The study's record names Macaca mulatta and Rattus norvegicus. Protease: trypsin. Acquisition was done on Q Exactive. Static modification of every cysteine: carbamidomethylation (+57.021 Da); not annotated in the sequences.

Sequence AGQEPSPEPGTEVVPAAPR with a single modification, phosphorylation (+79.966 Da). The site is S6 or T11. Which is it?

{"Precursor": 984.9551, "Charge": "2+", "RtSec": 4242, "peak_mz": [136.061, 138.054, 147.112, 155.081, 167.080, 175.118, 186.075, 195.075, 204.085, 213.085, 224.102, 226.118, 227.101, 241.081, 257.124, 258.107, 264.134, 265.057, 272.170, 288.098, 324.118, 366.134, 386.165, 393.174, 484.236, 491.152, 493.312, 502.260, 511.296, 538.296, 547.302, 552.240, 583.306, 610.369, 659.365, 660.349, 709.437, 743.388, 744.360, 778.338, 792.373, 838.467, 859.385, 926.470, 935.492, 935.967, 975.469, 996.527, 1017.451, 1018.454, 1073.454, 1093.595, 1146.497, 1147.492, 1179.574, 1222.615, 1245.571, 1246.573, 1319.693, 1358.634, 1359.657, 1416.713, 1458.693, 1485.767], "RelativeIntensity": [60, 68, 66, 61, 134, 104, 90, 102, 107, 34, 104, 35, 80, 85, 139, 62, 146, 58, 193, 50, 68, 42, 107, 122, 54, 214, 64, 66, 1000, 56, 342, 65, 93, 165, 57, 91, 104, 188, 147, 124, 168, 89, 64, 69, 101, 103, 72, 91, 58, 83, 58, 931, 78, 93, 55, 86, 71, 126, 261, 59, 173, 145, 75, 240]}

Agreement with y11^2+ at 547.302, y11 at 1093.595 and y13 at 1319.693 is found for S6 but not for T11. The modification sits at S6, so the peptide is AGQEPS(ph)PEPGTEVVPAAPR.

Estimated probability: 99%
Assigned peaks: {"155.081": "int. PG", "175.118": "y1", "227.101": "int. EP", "257.124": "b3", "258.107": "int. QE", "265.057": "int. PS(ph)", "272.170": "y2", "386.165": "b4", "484.236": "int. PGTEV", "491.152": "int. EPS(ph)P", "511.296": "y5", "538.296": "y11-H2O^2+", "547.302": "y11^2+", "552.240": "b6-H3PO4", "583.306": "int. PGTEVV", "610.369": "y6", "660.349": "y13^2+", "709.437": "y7", "743.388": "y15-H3PO4^2+", "778.338": "b8-H3PO4", "792.373": "y15^2+", "838.467": "y8", "935.967": "precursor-H3PO4^2+", "1093.595": "y11", "1319.693": "y13", "1485.767": "y15-H3PO4"}